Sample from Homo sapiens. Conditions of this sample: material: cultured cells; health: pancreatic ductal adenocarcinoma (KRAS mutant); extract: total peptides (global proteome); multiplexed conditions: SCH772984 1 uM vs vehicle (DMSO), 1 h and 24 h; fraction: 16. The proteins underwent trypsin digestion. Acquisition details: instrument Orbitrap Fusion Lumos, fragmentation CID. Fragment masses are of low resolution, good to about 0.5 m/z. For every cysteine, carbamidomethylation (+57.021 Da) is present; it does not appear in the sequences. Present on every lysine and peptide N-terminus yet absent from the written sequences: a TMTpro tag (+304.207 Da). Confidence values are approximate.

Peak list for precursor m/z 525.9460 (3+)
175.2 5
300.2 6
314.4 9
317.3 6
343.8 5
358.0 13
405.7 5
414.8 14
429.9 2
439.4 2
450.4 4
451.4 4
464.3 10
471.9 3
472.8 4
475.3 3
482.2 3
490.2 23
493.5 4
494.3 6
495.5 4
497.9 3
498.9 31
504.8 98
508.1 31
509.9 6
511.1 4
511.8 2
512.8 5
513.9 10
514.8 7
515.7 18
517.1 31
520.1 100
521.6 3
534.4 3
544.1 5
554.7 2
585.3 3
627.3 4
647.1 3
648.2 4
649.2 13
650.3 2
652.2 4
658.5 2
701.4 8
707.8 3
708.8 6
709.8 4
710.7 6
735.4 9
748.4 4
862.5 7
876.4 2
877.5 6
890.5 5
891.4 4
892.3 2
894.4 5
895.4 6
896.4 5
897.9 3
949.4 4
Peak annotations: 534.4 (y(4)) | 649.2 (y(5)) | 748.4 (y(6)) | 862.5 (y(7)) | 949.4 (y(8)) | 475.3 (y(8)^2) | 490.2 (b(2)) | 627.3 (b(3)) | 314.4 (b(3)^2) | 358.0 (b(4)^2) | 414.8 (b(5)^2) | 464.3 (b(6)^2) | 701.4 (b(10)^2) | 520.1 (p-H2O^3) | 650.3 (y(5) M+1)
First choice: GQHSNVDM(+15.99)LVR
Est. probability: 0.99
Molecular formula: C59[13C]7H111N19[15N]2O21S; Calculated mass: 1574.8160 Da; Precursor error: +0.1 ppm; Intensity explained: 35%; Bond coverage: 7 of 10; Source protein: 4'-phosphopantetheine phosphatase (PANK4, Q9NVE7); Protein's organism: Homo sapiens; Stretches of unproven order: G1-Q2, M8-V10